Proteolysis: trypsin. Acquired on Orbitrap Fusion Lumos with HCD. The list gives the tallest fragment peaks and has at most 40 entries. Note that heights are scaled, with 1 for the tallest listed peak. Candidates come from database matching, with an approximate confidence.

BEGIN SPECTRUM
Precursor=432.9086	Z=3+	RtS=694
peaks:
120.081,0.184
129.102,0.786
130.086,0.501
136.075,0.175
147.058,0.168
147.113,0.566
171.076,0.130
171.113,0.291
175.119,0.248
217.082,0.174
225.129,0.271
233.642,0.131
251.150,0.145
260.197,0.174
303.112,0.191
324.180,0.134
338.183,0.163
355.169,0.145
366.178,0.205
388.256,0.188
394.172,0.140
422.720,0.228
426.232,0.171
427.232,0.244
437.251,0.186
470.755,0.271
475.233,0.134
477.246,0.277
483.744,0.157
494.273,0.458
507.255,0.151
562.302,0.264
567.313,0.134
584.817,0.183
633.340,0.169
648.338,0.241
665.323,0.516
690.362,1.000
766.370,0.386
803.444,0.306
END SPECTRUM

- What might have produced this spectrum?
  * KEVHLGAC(+71.04)GALK (good, 90%)

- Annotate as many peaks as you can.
  y1	147.113
y2	260.197
y4	388.256
y5	562.302
y6	633.340
y7	690.362
y8	803.444
y9^2	470.755
y11^2	584.817
b4	494.273
b9^2	483.744
y1-H2O	129.102
y1-NH3	130.086
b4-NH3	477.246
b6-NH3^2	324.180
b9-NH3^2	475.233
prec-NH3^3	427.232
internal LG	171.113
internal HL	251.150
internal GAC(+71.04)	303.112
internal EVH	366.178

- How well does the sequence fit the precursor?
  Theoretical m/z = 432.9079, thus error = +1.5 ppm.